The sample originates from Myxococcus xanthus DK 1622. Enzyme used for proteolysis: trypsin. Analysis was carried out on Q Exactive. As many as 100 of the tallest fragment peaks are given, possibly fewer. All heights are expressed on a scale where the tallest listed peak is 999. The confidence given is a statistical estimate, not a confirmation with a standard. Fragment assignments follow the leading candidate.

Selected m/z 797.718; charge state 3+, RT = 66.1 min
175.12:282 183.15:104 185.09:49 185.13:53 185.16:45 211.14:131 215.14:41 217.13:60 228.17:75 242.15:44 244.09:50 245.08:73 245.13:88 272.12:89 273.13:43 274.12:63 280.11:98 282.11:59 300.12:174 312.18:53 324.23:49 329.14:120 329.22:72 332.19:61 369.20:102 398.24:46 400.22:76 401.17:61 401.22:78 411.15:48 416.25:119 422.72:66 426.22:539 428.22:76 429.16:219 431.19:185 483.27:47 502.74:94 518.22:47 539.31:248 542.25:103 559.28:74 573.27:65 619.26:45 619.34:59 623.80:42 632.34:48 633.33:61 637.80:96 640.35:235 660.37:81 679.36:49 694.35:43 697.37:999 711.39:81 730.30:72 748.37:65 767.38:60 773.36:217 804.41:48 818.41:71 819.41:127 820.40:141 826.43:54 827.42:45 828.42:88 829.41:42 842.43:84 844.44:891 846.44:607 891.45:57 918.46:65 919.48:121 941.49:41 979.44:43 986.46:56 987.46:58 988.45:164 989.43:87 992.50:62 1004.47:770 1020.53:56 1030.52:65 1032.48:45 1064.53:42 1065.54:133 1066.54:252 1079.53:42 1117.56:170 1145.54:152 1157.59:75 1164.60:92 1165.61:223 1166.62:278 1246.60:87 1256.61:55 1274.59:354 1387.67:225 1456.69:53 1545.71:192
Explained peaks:
y1 +R	175.12
y2 +H	312.18
y3 +G	369.20
y4 +G	426.22
y5 +L	539.31
y6 +T	640.35
y7 +G	697.37
y8 +F	844.44
y8^2	422.72
y9 +C(cam)	1004.47
y9^2	502.74
y10 +L	1117.56
y10^2	559.28
y11 +E	1246.60
y11^2	623.80
y14 +PSD	1545.71
y14^2	773.36
y18^2	988.45
b2 +KV	228.17
b3 +T	329.22
b4 +S	416.25
b6 +PF	660.37
b8 +GE	846.44
b10 +PS	1030.52
b11 +D	1145.54
b11^2	573.27
b12 +E	1274.59
b12^2	637.80
b13 +L	1387.67
b13^2	694.35
y7-18	679.36
y8-18	826.43
y8-17	827.42
y9-18	986.46
b2-17	211.14
b4-18	398.24
b8-18	828.42
b8-17	829.41
internal SP	185.09
internal TL	215.14
internal PF-28	217.13
internal DE	245.08
internal PF	245.13
internal LC(cam)	274.12
internal PSD-18	282.11
internal PSD	300.12
internal EPSD	429.16
internal PFGE	431.19
internal PSDEL	542.25
y9-18+i	987.46
Peptide: KVTSPFGEPSDELC(cam)FGTLGGHR, probability 0.99
Formula: C104H159N29O34S
Intensity explained: 69%
Bond coverage: 17 of 21
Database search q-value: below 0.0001
Protein match: S-methyl-5'-thioadenosine phosphorylase (mtaP, Q1CYL3)
Location: 30-51
Taxon: Myxococcus xanthus
Measured neutral mass: 2390.132 Da